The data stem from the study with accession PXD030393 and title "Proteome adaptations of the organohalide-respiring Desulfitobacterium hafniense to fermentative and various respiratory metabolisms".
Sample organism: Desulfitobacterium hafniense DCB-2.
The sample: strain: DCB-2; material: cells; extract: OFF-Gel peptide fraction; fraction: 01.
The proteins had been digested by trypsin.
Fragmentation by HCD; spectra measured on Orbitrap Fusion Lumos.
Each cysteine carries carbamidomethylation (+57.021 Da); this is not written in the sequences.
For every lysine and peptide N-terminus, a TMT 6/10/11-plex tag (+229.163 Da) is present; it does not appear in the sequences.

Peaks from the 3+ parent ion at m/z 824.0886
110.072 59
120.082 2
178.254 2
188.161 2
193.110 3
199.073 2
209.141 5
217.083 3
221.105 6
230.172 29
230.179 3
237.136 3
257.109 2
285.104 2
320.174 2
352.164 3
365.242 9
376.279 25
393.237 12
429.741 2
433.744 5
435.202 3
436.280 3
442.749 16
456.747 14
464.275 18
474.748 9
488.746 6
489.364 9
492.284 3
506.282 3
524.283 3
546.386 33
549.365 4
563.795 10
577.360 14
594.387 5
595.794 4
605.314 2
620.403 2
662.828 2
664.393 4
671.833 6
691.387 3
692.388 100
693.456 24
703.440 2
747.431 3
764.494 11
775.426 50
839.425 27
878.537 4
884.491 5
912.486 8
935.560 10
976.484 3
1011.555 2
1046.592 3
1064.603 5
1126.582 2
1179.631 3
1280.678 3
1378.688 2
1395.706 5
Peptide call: YALDM(+15.99)HVDTDEGNAFGLK
How sure: 99%
Formula: C103[13C]8H170N24[15N]2O35S; Matched intensity: 81%; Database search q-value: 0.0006; Measured neutral mass: 2469.244 Da; Peptide ends: one end was not made by the enzyme; Order not fixed by the main ion series: none
Peaks accounted for:
110.072 59 imm. H
120.082 2 imm. F
178.254 2 ?
188.161 2 ?
193.110 3 ?
199.073 2 int(DT-H2O)
209.141 5 int(HV-CO)
217.083 3 int(DT)
221.105 6 ?
230.172 29 whole tag
230.179 3 ?
237.136 3 int(HV)
257.109 2 int(M(+15.99)H-CO)
285.104 2 int(M(+15.99)H)
320.174 2 ?
352.164 3 int(HVD)
365.242 9 a_1
376.279 25 y_1
393.237 12 b_1
429.741 2 ?
433.744 5 ?
435.202 3 ?
436.280 3 a_2
442.749 16 ?
456.747 14 ?
464.275 18 b_2
474.748 9 ?
488.746 6 b_6^2
489.364 9 y_2
492.284 3 ?
506.282 3 ?
524.283 3 ?
546.386 33 y_3
549.365 4 a_3
563.795 10 ?
577.360 14 b_3
594.387 5 ?
595.794 4 b_8^2
605.314 2 ?
620.403 2 ?
662.828 2 ?
664.393 4 a_4
671.833 6 ?
691.387 3 ?
692.388 100 b_4
693.456 24 y_4
703.440 2 ?
747.431 3 ?
764.494 11 y_5
775.426 50 b_5-CH4SO
839.425 27 b_5
878.537 4 y_6
884.491 5 ?
912.486 8 b_6-CH4SO
935.560 10 y_7
976.484 3 b_6
1011.555 2 b_7-CH4SO
1046.592 3 y_8-H2O
1064.603 5 y_8
1126.582 2 b_8-CH4SO
1179.631 3 y_9
1280.678 3 y_10
1378.688 2 y_11-NH3
1395.706 5 y_11